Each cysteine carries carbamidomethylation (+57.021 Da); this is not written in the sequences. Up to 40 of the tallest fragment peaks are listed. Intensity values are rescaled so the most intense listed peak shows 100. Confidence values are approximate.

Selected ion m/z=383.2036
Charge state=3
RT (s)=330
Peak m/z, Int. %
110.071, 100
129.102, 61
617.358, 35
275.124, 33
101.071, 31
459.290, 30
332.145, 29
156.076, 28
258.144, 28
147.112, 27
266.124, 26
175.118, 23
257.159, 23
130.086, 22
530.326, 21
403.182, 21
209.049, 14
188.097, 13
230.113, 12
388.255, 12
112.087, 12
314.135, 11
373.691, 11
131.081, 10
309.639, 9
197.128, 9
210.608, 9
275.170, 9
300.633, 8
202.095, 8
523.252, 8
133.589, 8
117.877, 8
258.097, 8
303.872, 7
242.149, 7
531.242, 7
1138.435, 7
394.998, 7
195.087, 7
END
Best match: HHGAQSAALQK
Confidence: confident, 99%
Modified residues: none; Calculated mass: 1146.5894 Da; Mass error: -0.4 ppm; Explained intensity: 76%; Bonds covered: 9 of 10; Source protein: Ankyrin repeat domain-containing protein 2 (ANKRD2, Q9GZV1); Organism: Homo sapiens; Observed mass: 1146.589 Da; Order not fixed by the main ion series: none
Peak assignments: 147.11 (y1+), 275.17 (y2+), 388.26 (y3+), 459.29 (y4+), 530.33 (y5+), 617.36 (y6+), 275.12 (b2+), 332.15 (b3+), 403.18 (b4+), 202.10 (b4++), 531.24 (b5+), 266.12 (b5++), 309.64 (b6++), 129.10 (y1-H2O+), 130.09 (y1-NH3+), 257.16 (y2-H2O+), 258.14 (y2-NH3+), 314.14 (b3-H2O+), 300.63 (b6-H2O++), 195.09 (int(HG)), 230.11 (int(SAA)), 242.15 (int(LQ)), 101.07 (immonium Q), 110.07 (immonium H)

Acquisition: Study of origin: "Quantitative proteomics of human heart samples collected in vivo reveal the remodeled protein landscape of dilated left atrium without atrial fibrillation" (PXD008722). The specimen is from Homo sapiens. Sample details: material: right atrium biopsy; clinical group: mitral valve regurgitation; fraction: 12. Proteins were proteolysed with trypsin. Mass spectrometer Q Exactive, fragmentation HCD.